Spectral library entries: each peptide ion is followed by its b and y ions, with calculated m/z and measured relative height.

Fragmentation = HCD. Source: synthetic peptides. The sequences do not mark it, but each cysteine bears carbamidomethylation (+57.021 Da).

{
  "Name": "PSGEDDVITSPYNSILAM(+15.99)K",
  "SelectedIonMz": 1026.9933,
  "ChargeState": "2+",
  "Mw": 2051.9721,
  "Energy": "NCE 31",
  "mz_array": [601.210, 1240.624, 700.278, 486.183, 1052.544, 371.156, 365.185, 813.362, 478.269, 185.092, 1139.577, 1353.708, 294.148, 1001.442, 914.410, 147.113, 242.114],
  "intensity_array": [1000, 742, 739, 712, 676, 675, 546, 532, 526, 509, 434, 407, 402, 241, 215, 162, 143],
  "ann": ["b6", "y11", "b7", "b5", "y9", "b4", "y3", "b8", "y4", "b2", "y10", "y12", "y2", "b10", "b9", "y1", "b3"]
}

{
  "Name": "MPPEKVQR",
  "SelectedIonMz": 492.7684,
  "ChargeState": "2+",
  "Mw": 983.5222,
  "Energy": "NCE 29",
  "mz_array": [427.248, 756.436, 378.722, 853.489, 229.101, 530.341, 659.383, 175.119, 402.246, 326.153, 303.178],
  "intensity_array": [1000, 932, 238, 192, 98, 72, 56, 35, 26, 18, 7],
  "ann": ["y7 2+", "y6", "y6 2+", "y7", "b2", "y4", "y5", "y1", "y3", "b3", "y2"]
}

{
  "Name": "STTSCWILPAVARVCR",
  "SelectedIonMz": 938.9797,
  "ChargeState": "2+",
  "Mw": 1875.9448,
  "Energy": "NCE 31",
  "mz_array": [928.515, 175.119, 1154.683, 844.940, 1041.599, 577.845, 836.361, 895.464, 521.303, 949.445, 464.761],
  "intensity_array": [1000, 495, 373, 350, 205, 200, 134, 128, 125, 119, 115],
  "ann": ["y8", "y1", "y10", "y14 2+", "y9", "y10 2+", "b7", "y15 2+", "y9 2+", "b8", "y8 2+"]
}

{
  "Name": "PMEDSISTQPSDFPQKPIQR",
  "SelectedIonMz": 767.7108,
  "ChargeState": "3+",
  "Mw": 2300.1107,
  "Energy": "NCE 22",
  "mz_array": [814.923, 1037.016, 656.854, 507.298, 229.101, 473.170, 972.495, 358.143, 914.981, 771.407, 871.465, 433.764, 673.286, 513.314, 866.521, 1102.536, 560.202, 720.883, 989.424, 1312.701, 760.318, 1288.536, 175.119, 1013.589, 861.366, 641.409, 608.328],
  "intensity_array": [1000, 717, 651, 502, 489, 346, 329, 324, 282, 277, 250, 215, 211, 197, 189, 182, 156, 135, 133, 82, 80, 67, 62, 55, 29, 26, 25],
  "ann": ["y14 2+", "y18 2+", "y11 2+", "y8 2+", "b2", "b4", "y17 2+", "b3", "y16 2+", "y13 2+", "y15 2+", "y7 2+", "b6", "y4", "y7", "y19 2+", "b5", "y12 2+", "b9", "y11", "b7", "b12", "y1", "y8", "b8", "y5", "y10 2+"]
}

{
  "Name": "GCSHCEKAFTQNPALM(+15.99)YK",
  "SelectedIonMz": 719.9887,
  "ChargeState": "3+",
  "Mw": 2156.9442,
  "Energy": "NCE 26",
  "mz_array": [738.385, 710.790, 852.428, 653.769, 539.216, 980.487, 970.953, 310.176, 589.740, 1081.535, 858.908, 851.377, 369.696, 457.212, 731.224, 927.437, 465.681, 924.895, 1077.424, 442.150, 570.296, 641.333, 930.356, 147.113, 794.835, 859.319, 218.059, 1178.472, 1228.603, 602.181, 1006.427, 430.163, 490.747, 1420.573, 541.271, 426.718, 759.317, 1299.640, 305.091, 1306.530],
  "intensity_array": [1000, 410, 396, 270, 153, 142, 139, 135, 132, 128, 117, 116, 110, 103, 98, 93, 89, 86, 82, 77, 74, 73, 72, 70, 69, 67, 62, 52, 49, 44, 41, 41, 36, 34, 33, 25, 22, 22, 21, 17],
  "ann": ["y6", "b12 2+", "y7", "b11 2+", "b9 2+", "y8", "y16 2+", "y2", "b10 2+", "y9", "y14 2+", "b15 2+", "y6 2+", "y3", "b6", "y15 2+", "b8 2+", "b16 2+", "b9", "b4", "y4", "y5", "b8", "y1", "b14 2+", "b7", "b2", "b10", "y10", "b5", "b17 2+", "b7 2+", "y8 2+", "b12", "y9 2+", "y7 2+", "b13 2+", "y11", "b3", "b11"]
}